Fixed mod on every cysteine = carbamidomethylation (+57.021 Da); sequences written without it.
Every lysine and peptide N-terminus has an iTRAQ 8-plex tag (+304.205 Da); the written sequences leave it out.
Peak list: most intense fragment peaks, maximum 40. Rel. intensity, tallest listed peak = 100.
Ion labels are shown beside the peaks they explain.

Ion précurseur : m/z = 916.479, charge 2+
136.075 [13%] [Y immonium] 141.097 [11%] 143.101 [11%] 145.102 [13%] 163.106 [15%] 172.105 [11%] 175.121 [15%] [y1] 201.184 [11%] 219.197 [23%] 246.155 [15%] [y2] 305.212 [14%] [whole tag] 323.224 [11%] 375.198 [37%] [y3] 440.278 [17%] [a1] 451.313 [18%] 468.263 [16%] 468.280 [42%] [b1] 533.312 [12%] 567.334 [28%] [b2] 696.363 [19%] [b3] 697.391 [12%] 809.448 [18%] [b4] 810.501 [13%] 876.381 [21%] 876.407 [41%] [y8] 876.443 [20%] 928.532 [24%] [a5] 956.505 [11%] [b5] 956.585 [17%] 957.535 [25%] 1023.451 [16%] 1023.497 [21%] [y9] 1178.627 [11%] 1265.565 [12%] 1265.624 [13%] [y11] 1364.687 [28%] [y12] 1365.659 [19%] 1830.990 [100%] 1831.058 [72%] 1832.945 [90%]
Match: YVELFPSTTDEAR, almost certain, 99%
Modified residues: only the fixed ones | Molecular formula: C75[13C]7H126N19[15N]O27 | Share of listed intensity explained: 38% | Bond coverage: 8 of 12 | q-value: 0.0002

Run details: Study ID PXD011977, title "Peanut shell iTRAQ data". Sample from Arachis hypogaea. Conditions of this sample: run type: fraction series; material: shell; extract: high-pH reversed-phase peptide fraction; itraq channels: mixed treatment conditions. Proteins were subjected to digestion with trypsin. Instrument used: TripleTOF 5600.